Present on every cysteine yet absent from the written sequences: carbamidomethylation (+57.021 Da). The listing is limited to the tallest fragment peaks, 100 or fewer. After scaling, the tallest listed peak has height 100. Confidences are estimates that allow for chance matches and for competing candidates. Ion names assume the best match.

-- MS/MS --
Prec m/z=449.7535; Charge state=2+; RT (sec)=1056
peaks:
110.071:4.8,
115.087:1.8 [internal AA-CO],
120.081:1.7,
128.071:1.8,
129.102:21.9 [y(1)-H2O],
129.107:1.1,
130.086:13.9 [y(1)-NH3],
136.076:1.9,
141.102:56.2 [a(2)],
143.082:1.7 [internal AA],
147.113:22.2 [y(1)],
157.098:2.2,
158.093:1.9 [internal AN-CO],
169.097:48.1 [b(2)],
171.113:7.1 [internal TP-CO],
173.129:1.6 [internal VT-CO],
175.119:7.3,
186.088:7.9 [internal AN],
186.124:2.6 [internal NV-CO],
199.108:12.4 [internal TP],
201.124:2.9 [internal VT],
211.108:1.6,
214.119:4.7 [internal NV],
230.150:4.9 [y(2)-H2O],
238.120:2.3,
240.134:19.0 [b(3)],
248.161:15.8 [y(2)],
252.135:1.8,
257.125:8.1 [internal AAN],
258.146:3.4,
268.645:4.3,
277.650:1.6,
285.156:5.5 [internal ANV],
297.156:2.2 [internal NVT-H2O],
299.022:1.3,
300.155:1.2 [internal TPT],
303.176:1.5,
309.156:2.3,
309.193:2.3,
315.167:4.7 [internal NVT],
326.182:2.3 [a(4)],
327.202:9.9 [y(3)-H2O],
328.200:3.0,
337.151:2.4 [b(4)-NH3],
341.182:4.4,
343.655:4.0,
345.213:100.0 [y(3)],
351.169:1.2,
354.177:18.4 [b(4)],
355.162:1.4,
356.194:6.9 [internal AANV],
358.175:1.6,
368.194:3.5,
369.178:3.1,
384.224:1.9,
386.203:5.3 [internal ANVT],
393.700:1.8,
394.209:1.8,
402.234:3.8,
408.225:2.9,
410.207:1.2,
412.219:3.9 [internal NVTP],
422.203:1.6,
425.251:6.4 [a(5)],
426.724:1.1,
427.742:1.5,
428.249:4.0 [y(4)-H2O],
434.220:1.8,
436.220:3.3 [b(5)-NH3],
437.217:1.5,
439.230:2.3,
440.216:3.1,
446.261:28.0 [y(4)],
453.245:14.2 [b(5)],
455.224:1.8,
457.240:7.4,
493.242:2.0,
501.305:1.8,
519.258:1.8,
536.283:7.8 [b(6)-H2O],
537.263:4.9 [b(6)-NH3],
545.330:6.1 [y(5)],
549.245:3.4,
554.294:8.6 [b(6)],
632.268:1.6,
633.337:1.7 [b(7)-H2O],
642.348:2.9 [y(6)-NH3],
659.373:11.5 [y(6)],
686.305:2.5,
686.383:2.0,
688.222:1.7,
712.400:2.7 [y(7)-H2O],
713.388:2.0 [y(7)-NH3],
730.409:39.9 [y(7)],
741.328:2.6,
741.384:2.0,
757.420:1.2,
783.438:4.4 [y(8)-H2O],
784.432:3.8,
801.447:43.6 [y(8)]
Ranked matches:
- PAANVTPTK (99%)
Monoisotopic mass: 897.4920 Da; Precursor error: +0.5 ppm; Backbone bonds with an ion: 8 of 8; Measured neutral mass: 897.492 Da; Stretches of unproven order: none

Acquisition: Derived from Homo sapiens. The sample: clinical group: histologically normal; time: adult; material: ovary; extract: SDS-PAGE gel protein fractionation; method: gel fractionation, LTQ Orbitrap Elite; fraction: 05. The protease here was trypsin. How were the ions fragmented? By HCD.